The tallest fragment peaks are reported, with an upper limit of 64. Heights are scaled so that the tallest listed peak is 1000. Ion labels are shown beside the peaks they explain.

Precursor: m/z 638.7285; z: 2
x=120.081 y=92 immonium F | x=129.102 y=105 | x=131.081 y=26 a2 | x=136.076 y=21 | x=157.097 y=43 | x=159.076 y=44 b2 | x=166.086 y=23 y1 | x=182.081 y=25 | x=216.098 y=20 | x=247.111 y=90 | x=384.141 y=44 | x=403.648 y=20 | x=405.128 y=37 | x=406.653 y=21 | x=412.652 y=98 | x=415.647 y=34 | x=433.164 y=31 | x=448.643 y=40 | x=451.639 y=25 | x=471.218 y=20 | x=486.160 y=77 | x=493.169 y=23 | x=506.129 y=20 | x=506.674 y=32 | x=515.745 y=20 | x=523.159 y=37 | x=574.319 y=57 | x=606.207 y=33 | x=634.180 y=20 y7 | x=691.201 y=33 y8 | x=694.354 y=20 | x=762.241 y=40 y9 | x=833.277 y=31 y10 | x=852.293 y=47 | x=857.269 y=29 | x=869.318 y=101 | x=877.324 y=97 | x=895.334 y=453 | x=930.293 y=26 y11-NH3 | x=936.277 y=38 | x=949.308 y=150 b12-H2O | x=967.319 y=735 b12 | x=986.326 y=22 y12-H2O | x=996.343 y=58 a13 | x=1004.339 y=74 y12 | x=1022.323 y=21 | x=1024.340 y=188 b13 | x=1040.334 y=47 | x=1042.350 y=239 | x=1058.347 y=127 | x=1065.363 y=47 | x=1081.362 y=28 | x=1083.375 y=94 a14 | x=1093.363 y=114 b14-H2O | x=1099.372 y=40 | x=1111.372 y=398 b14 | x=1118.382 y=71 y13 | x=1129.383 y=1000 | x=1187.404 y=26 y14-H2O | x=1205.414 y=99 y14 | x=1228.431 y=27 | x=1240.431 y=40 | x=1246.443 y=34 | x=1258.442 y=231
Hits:
1. ASNGNAAGGGGDGSF + a calcium ion in place of two protons (+37.947 Da) (site open) | highly likely
Protein: Synaptonemal complex protein 4 (syp-4, Q9N5K3) | Residues: 565-579 | Organism: Caenorhabditis elegans

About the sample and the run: Origin (species): Caenorhabditis elegans. Recorded for this sample: strain: syp-4::ha(ie29); gfp::cosa-1(meIs8); genotype: HA-tagged SYP-4, GFP-tagged COSA-1; material: meiotic nuclei from germline; time: young adult (48 hours after L1); medium: peptone-enriched nematode growth medium with E. coli OP50; treatment: bait: anti-HA antibody (SYP-4::HA); extract: anti-HA immunoprecipitation, in-gel digestion. Cleavage enzyme: chymotrypsin.